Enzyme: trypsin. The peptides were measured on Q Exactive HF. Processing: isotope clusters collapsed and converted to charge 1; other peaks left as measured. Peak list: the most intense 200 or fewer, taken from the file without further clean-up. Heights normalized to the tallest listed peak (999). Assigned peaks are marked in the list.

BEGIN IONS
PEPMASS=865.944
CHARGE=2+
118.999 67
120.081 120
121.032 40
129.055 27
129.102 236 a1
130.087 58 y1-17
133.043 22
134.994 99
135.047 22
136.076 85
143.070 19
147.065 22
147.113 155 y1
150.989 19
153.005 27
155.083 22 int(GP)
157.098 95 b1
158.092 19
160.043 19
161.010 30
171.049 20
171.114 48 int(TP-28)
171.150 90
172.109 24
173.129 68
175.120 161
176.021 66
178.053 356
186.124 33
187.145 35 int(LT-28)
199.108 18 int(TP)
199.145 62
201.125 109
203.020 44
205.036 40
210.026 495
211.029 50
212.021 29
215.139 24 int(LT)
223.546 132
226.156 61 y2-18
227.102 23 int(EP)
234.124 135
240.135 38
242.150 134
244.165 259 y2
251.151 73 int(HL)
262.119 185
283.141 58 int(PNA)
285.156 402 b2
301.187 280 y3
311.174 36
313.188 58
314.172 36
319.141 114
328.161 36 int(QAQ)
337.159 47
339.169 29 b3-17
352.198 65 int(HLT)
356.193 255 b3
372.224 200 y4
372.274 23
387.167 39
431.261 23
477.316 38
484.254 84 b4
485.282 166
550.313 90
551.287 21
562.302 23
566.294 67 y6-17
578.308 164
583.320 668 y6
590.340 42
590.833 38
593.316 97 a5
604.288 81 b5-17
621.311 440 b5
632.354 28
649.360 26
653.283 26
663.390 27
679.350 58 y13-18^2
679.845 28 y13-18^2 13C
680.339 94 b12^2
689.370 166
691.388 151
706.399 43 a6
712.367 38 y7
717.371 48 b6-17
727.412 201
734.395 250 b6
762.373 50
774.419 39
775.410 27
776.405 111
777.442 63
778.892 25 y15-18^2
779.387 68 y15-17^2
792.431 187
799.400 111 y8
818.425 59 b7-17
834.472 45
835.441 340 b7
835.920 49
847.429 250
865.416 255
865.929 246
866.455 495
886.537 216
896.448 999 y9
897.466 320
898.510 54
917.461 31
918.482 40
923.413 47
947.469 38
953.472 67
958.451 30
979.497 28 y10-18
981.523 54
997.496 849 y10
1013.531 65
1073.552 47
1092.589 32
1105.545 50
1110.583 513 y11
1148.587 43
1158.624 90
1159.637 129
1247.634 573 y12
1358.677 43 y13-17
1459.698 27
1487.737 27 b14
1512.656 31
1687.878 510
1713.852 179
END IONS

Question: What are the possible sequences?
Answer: (carb)-LQAQHLTPSEPNAGPK
Confidence: 90%

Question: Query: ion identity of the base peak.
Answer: m/z 896.448 is due to y9, that is, the last 9 residues (PSEPNAGPK), charge 1+.

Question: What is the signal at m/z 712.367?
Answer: The ion y7 accounts for m/z 712.367: the last 7 residues (EPNAGPK), charge 1+.

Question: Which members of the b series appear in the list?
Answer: b1, b2, b3, b4, b5, b6, b7, b12 and b14.